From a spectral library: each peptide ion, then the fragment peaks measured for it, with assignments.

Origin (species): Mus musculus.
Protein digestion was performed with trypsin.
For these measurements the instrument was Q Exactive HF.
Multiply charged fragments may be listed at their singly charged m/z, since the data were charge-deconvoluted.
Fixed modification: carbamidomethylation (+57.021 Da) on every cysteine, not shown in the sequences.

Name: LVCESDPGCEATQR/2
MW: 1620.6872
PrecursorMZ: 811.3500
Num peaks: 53
133.043 15 immonium C(cam)
136.075 3
156.076 4
171.075 3
175.118 8 y1
176.018 2
178.052 27
183.501 3
185.164 14 a2
199.054 3
199.071 7
210.025 8
213.159 9 b2
214.299 2
225.098 4
229.117 3
260.040 4
260.107 3 int VC
262.085 10 int CE-CO
273.052 2
279.098 3
282.180 4
290.079 19 int CE
298.172 3
315.203 4
324.166 6
329.185 4
341.219 4
373.190 6 b3
377.113 5 int CES
380.753 3
395.202 4
404.222 4 y3
474.128 9
475.263 7 y4
478.242 4
492.141 10 int CESD
529.128 3
577.308 6
584.065 5
595.318 3
604.307 6 y5
677.167 3
747.414 15
793.380 6
821.350 4 y7
900.374 4
901.398 3 y8-NH3
918.406 100 y8
920.396 5
1120.470 9 y10
1249.512 7 y11
1409.580 3
P(correct): 99%